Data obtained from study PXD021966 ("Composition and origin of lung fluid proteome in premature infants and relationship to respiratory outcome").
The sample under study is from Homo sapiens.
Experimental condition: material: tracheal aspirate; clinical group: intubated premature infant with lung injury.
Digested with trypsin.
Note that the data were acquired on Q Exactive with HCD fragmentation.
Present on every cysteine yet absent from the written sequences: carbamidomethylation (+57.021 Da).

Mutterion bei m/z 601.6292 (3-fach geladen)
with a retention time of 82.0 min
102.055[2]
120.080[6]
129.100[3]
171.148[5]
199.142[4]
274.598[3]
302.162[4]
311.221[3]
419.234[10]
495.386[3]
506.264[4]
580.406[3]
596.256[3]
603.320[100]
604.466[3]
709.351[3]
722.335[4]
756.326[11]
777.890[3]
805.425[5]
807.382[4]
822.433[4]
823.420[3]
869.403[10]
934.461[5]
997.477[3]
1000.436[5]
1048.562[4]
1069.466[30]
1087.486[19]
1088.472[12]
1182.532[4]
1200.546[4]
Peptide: FDGDAHLLMSIPSPFR
Probability: 0.90
Modified residues: none | Chemical formula: C82H123N21O23S | Calculated mass: 1801.8821 Da | Precursor mass error: -9.1 ppm | Protein: IgGFc-binding protein (FCGBP, Q9Y6R7) | Location: 4964-4979 | Residues the ladder does not order: F1-L7, P14-R16
What each peak is: {"419.234": "y3 +PFR", "506.264": "y4 +S", "603.320": "y5 +P", "302.162": "y5^2", "934.461": "y8 +MSI", "756.326": "b7", "869.403": "b8 +L", "1000.436": "b9 +M", "1087.486": "b10 +S", "1200.546": "b11 +I", "1069.466": "b10-H2O", "1182.532": "b11-H2O", "120.080": "imm F"}